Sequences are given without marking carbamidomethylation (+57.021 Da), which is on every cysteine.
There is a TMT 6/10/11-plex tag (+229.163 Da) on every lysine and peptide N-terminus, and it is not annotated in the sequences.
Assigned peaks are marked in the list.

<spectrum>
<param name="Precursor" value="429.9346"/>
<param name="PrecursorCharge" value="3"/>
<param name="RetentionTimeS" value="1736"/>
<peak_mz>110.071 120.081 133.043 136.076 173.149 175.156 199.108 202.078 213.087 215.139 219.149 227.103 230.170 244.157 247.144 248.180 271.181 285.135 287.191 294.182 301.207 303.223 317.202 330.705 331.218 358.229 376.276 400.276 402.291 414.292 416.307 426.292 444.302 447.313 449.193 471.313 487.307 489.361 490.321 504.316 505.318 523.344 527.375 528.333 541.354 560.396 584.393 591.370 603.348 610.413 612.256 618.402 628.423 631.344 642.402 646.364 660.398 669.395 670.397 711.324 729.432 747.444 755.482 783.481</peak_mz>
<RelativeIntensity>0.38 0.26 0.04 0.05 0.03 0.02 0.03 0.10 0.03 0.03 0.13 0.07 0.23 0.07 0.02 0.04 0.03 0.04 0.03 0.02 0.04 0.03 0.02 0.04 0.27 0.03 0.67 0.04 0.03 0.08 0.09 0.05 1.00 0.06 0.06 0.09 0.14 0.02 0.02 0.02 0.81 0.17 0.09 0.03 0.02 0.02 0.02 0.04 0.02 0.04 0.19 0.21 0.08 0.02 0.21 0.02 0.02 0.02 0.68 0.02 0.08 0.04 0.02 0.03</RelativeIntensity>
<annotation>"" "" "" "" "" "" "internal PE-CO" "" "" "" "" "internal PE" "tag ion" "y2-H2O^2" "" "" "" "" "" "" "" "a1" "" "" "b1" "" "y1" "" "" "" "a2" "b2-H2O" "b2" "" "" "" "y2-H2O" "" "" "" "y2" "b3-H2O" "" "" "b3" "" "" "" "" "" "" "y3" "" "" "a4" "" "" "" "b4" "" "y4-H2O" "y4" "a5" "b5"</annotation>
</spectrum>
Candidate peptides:
1. TLPEIEK | 99%
Formula: C53[13C]8H104N10[15N]2O17; Calculated monoisotopic mass: 1286.7851 Da; Precursor error: -2.5 ppm; Share of listed intensity explained: 67%; Bond coverage: 6 of 6; Precursor neutral mass: 1286.782 Da

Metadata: This sample is of Chryseobacterium sp. P567 origin. Experimental condition: strain: WX1; material: cells; time: 24 h; medium: doxycycline degradation medium. Cleavage enzyme: trypsin. Setup: Orbitrap Exploris 480, HCD.